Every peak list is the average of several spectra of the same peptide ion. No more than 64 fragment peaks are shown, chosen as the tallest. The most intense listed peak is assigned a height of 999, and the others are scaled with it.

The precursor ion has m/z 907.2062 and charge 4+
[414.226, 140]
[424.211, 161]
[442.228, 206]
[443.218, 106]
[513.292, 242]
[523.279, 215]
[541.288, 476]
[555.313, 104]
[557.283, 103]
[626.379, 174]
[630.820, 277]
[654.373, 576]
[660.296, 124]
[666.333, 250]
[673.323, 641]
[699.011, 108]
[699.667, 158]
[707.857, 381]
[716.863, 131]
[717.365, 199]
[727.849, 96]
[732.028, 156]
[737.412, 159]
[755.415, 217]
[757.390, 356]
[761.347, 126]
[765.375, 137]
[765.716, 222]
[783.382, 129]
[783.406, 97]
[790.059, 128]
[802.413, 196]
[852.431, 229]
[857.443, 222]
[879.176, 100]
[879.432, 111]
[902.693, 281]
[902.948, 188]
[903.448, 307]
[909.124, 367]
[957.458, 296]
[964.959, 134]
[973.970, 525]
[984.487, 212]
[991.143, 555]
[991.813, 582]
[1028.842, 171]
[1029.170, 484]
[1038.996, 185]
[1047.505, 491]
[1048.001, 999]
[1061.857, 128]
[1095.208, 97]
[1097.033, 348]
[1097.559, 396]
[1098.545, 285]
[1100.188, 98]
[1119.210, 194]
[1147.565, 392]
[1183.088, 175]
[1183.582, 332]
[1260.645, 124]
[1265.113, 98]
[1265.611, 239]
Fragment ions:
673.323  y7
857.443  y9
852.431  y16++
1048.001  y19++
699.011  y19+++
732.028  y20+++
765.716  y21+++
1183.582  y22++
1265.113  y23++
1029.170  y29+++
442.228  b5
541.288  b6
654.373  b7
755.415  b8
984.487  b11
1097.559  b12
1260.645  b13
1038.996  y19-H2O++
424.211  b5-H2O
523.279  b6-H2O
737.412  b8-H2O
414.226  a5
513.292  a6
626.379  a7
902.693  parent-H2O++++
902.948  parent-NH3++++
1098.545  b12 isotope
1265.611  y23++ isotope
Proposed sequence: LGVGDVITGGDLYATVFEN(deam)TLMQHHVALPPGSMGK
How sure: 0.70
Next best: LGVGDVITGGDLYATVFENTLMQ(deam)HHVALPPGSMGK (0.20)
Positional isomers that this scan does not fully resolve.

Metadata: The sample material stems from Zea mays. The fragments were produced by CID.